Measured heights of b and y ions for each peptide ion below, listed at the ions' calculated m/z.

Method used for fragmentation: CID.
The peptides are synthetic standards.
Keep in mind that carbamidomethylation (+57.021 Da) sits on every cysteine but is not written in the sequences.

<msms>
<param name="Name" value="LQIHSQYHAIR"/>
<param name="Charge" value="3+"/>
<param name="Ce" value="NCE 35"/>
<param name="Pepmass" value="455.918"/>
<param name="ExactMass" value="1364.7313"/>
<masses>175.1190 242.1499 248.6532 288.2030 330.1848 355.2340 359.2401 437.7301 492.2929 496.2990 504.2565 506.2596 562.8016 596.3171 626.8309 659.3624 707.3835 787.4210 870.4468 874.4530</masses>
<heights>1.0 20.0 2.0 2.0 1.0 3.0 7.0 11.0 2.0 5.0 4.0 42.0 100.0 1.0 9.0 2.0 1.0 2.0 1.0 9.0</heights>
<assignment>"y1" "b2" "y4(2+)" "y2" "y5(2+)" "b3" "y3" "y7(2+)" "b4" "y4" "b8(2+)" "y8(2+)" "y9(2+)" "b10(2+)" "y10(2+)" "y5" "b6" "y6" "b7" "y7"</assignment>
</msms>

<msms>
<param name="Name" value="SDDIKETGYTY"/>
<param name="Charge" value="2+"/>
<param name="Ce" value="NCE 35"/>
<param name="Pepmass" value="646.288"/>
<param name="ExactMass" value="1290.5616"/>
<masses>182.0812 203.0663 283.1288 318.0932 423.6956 431.1772 446.1922 487.7451 503.2137 505.2273 545.2586 555.7511 559.2722 602.7720 604.2613 688.3148 733.3039 789.3625 846.3840 861.3989 974.4829 1009.4473 1089.5099 1110.4950</masses>
<heights>5.0 4.0 62.0 22.0 1.0 20.0 7.0 1.0 11.0 3.0 4.0 88.0 4.0 2.0 12.0 12.0 10.0 42.0 12.0 43.0 9.0 100.0 15.0 59.0</heights>
<assignment>"y1" "b2" "y2" "b3" "b8(2+)" "b4" "y3" "y8(2+)" "y4" "b9(2+)" "y9(2+)" "b10(2+)" "b5" "y10(2+)" "y5" "b6" "y6" "b7" "b8" "y7" "y8" "b9" "y9" "b10"</assignment>
</msms>

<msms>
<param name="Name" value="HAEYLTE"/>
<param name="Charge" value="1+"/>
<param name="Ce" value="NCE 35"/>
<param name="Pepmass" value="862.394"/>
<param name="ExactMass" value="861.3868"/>
<masses>338.1459 362.1922 501.2092 525.2555 614.2933 654.2981 715.3409 725.3352</masses>
<heights>11.0 2.0 32.0 2.0 100.0 7.0 57.0 2.0</heights>
<assignment>"b3" "y3" "b4" "y4" "b5" "y5" "b6" "y6"</assignment>
</msms>

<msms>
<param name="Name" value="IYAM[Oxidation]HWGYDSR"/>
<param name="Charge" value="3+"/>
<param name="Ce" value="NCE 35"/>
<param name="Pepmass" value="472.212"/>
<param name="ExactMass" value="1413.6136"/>
<masses>262.1510 277.1547 348.1918 377.1779 392.1747 409.6863 460.7041 534.2218 540.2413 569.7404 577.2422 597.2627 632.2861 651.2720 783.3420 920.4009</masses>
<heights>17.0 16.0 1.0 2.0 4.0 2.0 6.0 7.0 2.0 100.0 11.0 5.0 2.0 70.0 2.0 1.0</heights>
<assignment>"y2" "b2" "b3" "y3" "y6(2+)" "b6(2+)" "y7(2+)" "y8(2+)" "y4" "y9(2+)" "b9(2+)" "y5" "b5" "y10(2+)" "y6" "y7"</assignment>
</msms>

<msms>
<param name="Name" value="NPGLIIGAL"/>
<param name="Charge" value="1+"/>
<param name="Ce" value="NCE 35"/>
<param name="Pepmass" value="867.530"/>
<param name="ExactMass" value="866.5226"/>
<masses>373.2445 382.2085 486.3286 495.2926 599.4127 608.3766 656.4341 665.3981 736.4352 753.4869</masses>
<heights>3.0 10.0 4.0 31.0 2.0 45.0 3.0 24.0 100.0 22.0</heights>
<assignment>"y4" "b4" "y5" "b5" "y6" "b6" "y7" "b7" "b8" "y8"</assignment>
</msms>

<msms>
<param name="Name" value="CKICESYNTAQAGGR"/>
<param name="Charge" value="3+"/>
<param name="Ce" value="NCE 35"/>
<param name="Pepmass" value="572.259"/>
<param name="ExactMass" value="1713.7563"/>
<masses>175.1190 232.1404 244.6324 280.1510 289.1329 330.6748 346.1487 360.1990 387.6963 389.6648 402.2169 469.2279 471.1964 488.2576 512.7440 528.2179 559.2947 562.2476 578.7417 614.2603 657.2806 660.3423 678.2896 691.2902 713.8081 742.3188 770.8296 774.3853 777.8701 778.3222 937.4486 941.3856 1055.4285 1156.4762 1227.5133</masses>
<heights>1.4 5.7 5.7 4.3 42.8 4.3 2.9 62.8 14.3 8.6 10.0 10.0 40.0 100.0 5.7 45.7 74.3 20.0 7.1 40.0 7.1 34.3 50.0 14.3 51.4 12.9 2.9 31.4 1.4 21.4 2.9 28.6 14.3 2.9 2.9</heights>
<assignment>"y1" "y2" "y5(2+)" "y6(2+)" "b2" "y7(2+)" "b5(2+)" "y4" "y8(2+)" "b6(2+)" "b3" "y9(2+)" "b7(2+)" "y5" "y10(2+)" "b8(2+)" "y6" "b4" "b9(2+)" "b10(2+)" "y12(2+)" "y7" "b11(2+)" "b5" "b12(2+)" "b13(2+)" "b14(2+)" "y8" "y14(2+)" "b6" "y9" "b7" "b8" "b9" "b10"</assignment>
</msms>

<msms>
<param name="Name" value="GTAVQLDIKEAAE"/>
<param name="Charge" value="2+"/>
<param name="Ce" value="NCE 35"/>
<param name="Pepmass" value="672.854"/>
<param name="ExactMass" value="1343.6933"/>
<masses>219.0975 230.1135 290.1347 329.1819 330.6818 419.1772 444.7373 457.2405 463.7689 508.7666 528.2902 547.2722 558.3008 563.8088 570.3246 593.8193 599.3273 644.3432 660.3563 685.3515 775.3832 798.4356 888.4673 926.5306 1016.5259 1055.5731 1115.5942 1126.6102 1197.6473</masses>
<heights>7.0 3.0 2.0 14.0 1.0 4.0 1.0 8.0 3.0 10.0 6.0 44.0 24.0 31.0 21.0 11.0 100.0 22.0 12.0 11.0 38.0 42.0 27.0 8.0 46.0 10.0 5.0 46.0 47.0</heights>
<assignment>"y2" "b3" "y3" "b4" "y6(2+)" "y4" "y8(2+)" "b5" "b9(2+)" "y9(2+)" "b10(2+)" "y5" "y10(2+)" "b11(2+)" "b6" "y11(2+)" "b12(2+)" "y12(2+)" "y6" "b7" "y7" "b8" "y8" "b9" "y9" "b10" "y10" "b11" "b12"</assignment>
</msms>

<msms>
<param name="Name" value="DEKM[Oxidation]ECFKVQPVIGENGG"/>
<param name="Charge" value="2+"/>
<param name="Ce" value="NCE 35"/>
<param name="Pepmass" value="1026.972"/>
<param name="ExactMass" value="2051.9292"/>
<masses>433.1678 520.2072 546.2518 645.3203 649.2498 656.2890 702.8506 742.3730 754.3496 767.3719 809.2804 810.8917 839.4024 840.8896 870.4316 903.9237 904.9371 956.3488 960.9451 969.5000 989.4559 1084.4438 1097.5950 1183.5122 1244.6633 1311.5708 1404.6940 1507.6920 1533.7366 1620.7760 1680.7720</masses>
<heights>8.5 4.3 19.2 4.3 6.4 2.1 2.1 91.5 4.3 2.1 6.4 29.8 8.5 6.4 19.2 25.5 27.7 8.5 31.9 100.0 31.9 8.5 14.9 19.2 6.4 72.4 8.5 19.2 4.3 19.2 2.1</heights>
<assignment>"y5" "b4" "y6" "y7" "b5" "b10(2+)" "y13(2+)" "y8" "b12(2+)" "y14(2+)" "b6" "b13(2+)" "b14(2+)" "y15(2+)" "y9" "b15(2+)" "y16(2+)" "b7" "b16(2+)" "y10" "b17(2+)" "b8" "y11" "b9" "y12" "b10" "y13" "b12" "y14" "b13" "y15"</assignment>
</msms>

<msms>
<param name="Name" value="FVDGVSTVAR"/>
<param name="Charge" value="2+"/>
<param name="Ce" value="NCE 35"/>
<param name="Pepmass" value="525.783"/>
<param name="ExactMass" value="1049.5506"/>
<masses>175.1190 246.1561 247.1441 345.2245 362.1711 419.1925 446.2722 452.2484 518.2609 533.3042 605.2930 632.3726 689.3940 706.3406 804.4210 805.4091 876.4462 903.4894</masses>
<heights>3.0 5.0 24.0 5.0 9.0 11.0 9.0 2.0 33.0 51.0 5.0 6.0 16.0 1.0 100.0 21.0 3.0 3.0</heights>
<assignment>"y1" "y2" "b2" "y3" "b3" "b4" "y4" "y9(2+)" "b5" "y5" "b6" "y6" "y7" "b7" "y8" "b8" "b9" "y9"</assignment>
</msms>

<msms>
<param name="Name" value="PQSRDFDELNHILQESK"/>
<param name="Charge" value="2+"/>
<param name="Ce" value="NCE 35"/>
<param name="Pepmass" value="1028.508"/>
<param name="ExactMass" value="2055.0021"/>
<masses>363.1874 469.2518 484.7616 491.2460 584.2787 601.7755 604.3301 605.8250 670.3049 717.4141 726.8469 731.3471 736.8726 783.3890 846.3741 847.4183 854.4730 872.4366 911.9396 915.9527 955.4556 968.5160 975.4166 979.9819 1081.6000 1088.5007 1202.5437 1210.6426 1325.6696 1339.6025 1452.6866 1472.7380 1565.7706 1587.7649 1693.8292 1822.8718</masses>
<heights>2.0 4.0 2.0 6.0 15.0 2.0 32.0 3.0 22.0 16.0 26.0 6.0 2.0 14.0 100.0 37.0 14.0 2.0 67.0 15.0 31.0 15.0 25.0 4.0 13.0 18.0 29.0 63.0 4.0 31.0 58.0 15.0 36.0 3.0 10.0 2.0</heights>
<assignment>"y3" "b4" "y8(2+)" "y4" "b5" "b10(2+)" "y5" "y10(2+)" "b11(2+)" "y6" "b12(2+)" "b6" "y12(2+)" "b13(2+)" "b7" "b14(2+)" "y7" "y14(2+)" "b15(2+)" "y15(2+)" "b16(2+)" "y8" "b8" "y16(2+)" "y9" "b9" "b10" "y10" "y11" "b11" "b12" "y12" "b13" "y13" "b14" "b15"</assignment>
</msms>